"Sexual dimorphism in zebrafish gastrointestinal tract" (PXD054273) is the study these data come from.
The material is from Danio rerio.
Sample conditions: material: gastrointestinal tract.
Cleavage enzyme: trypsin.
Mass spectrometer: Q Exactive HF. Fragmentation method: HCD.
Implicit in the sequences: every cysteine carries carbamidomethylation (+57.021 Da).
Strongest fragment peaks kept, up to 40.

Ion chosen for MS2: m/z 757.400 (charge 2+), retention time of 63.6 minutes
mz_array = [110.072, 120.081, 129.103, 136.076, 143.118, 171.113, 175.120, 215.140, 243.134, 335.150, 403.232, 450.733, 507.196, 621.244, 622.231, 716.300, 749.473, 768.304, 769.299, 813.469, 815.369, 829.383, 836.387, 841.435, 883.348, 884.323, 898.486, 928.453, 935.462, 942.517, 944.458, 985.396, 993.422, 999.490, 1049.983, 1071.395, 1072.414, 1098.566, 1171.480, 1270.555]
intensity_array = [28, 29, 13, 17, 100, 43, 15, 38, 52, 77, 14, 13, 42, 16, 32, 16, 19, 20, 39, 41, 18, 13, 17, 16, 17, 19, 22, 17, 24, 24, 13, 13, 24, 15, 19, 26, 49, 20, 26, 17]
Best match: ESELLEPLM[+15.9949]PAIR [good, 90%]
Chemical formula: C66H112N16O22S
Explained intensity: 7%
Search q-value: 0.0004
Source protein: Coatomer subunit beta (copb1, Q66HV4)
Protein's organism: Danio rerio
Observed mass: 1512.785 Da
What each peak is:
| m/z | ion |
|---|---|
| 175.120 | y1 |
| 813.469 | y7 |
| 942.517 | y8 |